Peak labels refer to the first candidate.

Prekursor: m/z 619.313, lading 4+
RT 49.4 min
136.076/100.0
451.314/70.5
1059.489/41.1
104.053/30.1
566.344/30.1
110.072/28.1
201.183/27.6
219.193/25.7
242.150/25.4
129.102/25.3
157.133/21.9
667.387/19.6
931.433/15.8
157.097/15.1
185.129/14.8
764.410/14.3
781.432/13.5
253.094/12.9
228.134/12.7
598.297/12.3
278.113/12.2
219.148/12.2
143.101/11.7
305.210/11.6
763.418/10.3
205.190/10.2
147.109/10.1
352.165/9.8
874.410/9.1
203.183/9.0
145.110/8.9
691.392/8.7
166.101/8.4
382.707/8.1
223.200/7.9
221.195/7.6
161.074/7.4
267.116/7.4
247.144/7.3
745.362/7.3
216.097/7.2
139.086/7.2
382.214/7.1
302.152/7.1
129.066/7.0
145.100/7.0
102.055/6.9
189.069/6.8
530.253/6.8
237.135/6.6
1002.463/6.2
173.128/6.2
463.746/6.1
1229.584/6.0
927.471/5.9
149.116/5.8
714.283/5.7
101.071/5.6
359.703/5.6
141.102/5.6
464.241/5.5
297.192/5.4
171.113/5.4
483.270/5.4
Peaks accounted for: 451.31: y1 +K(itraq8); 566.34: y2 +D; 667.39: y3 +T; 781.43: y4 +N; 247.14: b2 +FV; 483.27: b4 +VH; 598.30: b5 +D; 745.36: b6 +F; 874.41: b7 +E; 931.43: b8 +G; 1002.46: b9 +A; 1059.49: b10 +G; 530.25: b10²⁺; 1229.58: b12 +VA; 763.42: y4-H2O; 764.41: y4-NH3; 382.21: y4-H2O²⁺; 382.71: y4-NH3²⁺; 927.47: y5-NH3; 463.75: y5-H2O²⁺; 464.24: y5-NH3²⁺; 219.15: a2; 101.07: int GA-CO; 129.07: int GA; 129.10: int GV-CO; 157.10: int GV; 157.13: int AL-CO; 161.07: int GM-CO; 171.11: int VA; 185.13: int AL; 189.07: int GM; 216.10: int NT; 228.13: int AGV; 237.14: int VH; 242.15: int ALG; 253.09: int HD; 278.11: int YN; 302.15: int LGM; 102.06: imm. E; 104.05: imm. M; 110.07: imm. H; 136.08: imm. Y; 305.21: tag ion
Top hit: FVVHDFEGAGVALGMYNTDK(itraq8)
Confidence: 0.99
Modifications: an iTRAQ 8-plex tag on K20; Matched intensity: 77%; Bonds covered: 13 of 19; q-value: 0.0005; Protein: Isocitrate dehydrogenase 1 (idh1, A0A140ZY62); Residues: 156-175; Species: Ctenopharyngodon idella; Neutral mass: 2473.223 Da

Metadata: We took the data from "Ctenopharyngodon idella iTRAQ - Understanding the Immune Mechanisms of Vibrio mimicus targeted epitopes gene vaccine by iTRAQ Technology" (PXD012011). The biological source of the sample is Ctenopharyngodon idella. Enzyme used for proteolysis: trypsin. Source instrument: Q Exactive.